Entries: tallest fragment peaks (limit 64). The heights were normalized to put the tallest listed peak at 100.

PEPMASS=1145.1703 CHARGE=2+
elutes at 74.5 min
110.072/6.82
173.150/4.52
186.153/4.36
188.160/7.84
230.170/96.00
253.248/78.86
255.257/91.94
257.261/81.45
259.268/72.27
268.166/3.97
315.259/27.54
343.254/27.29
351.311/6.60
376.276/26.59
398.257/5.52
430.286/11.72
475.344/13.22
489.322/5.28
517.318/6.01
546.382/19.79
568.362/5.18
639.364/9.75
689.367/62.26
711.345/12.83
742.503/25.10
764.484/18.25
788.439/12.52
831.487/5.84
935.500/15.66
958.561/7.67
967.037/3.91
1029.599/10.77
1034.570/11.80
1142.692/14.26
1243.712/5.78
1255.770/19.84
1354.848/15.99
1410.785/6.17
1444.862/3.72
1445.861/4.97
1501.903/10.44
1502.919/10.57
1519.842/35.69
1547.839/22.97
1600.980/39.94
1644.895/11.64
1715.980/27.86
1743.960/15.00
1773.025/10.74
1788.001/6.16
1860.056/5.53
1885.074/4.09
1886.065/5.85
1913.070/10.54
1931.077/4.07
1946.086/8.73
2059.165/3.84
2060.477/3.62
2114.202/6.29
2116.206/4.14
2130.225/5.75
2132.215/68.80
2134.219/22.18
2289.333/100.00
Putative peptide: no reliable match
Observed mass: 2288.326 Da

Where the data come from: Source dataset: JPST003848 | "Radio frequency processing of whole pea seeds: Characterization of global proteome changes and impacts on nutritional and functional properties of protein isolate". The sample is from Lathyrus oleraceus subsp. oleraceus. The sample: material: seed protein isolate. The enzyme used for digestion was trypsin. MS used: Q Exactive.